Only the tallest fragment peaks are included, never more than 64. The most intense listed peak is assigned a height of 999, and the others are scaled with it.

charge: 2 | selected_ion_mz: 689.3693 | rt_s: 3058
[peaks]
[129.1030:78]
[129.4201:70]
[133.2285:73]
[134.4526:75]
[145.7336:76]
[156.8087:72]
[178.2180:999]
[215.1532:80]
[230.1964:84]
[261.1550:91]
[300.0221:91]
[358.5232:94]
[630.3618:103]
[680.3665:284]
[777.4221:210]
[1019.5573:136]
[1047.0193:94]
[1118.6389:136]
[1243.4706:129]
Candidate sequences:
1. QMVK[GG]FAANINK, 0.99
Modified residues: a diglycine remnant of ubiquitin on K4
Error: +0.4 ppm
Cleavages seen: 5 of 10
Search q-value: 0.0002
Protein match: Aspartate--tRNA ligase, cytoplasmic (DARS1, P14868)
Residues: 100-110
Neutral mass: 1376.724 Da
Fragment ions: 680.3665 (precursor-H2O(2+)); 777.4221 (y7); 1118.6389 (y9); 1019.5573 (y8); 630.3618 (y6); 261.1550 (y2); 129.1030 (y1-H2O)

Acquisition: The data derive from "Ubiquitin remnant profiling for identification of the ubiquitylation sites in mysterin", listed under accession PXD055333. The sample was sourced from Homo sapiens. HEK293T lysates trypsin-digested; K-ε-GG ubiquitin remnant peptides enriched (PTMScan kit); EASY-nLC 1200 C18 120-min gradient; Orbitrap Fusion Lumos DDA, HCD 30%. Sample conditions: strain: HEK293T; material: cells; extract: K-ε-GG ubiquitin remnant peptide enrichment. For digestion, trypsin was used. Data were collected with HCD fragmentation on Orbitrap Fusion Lumos.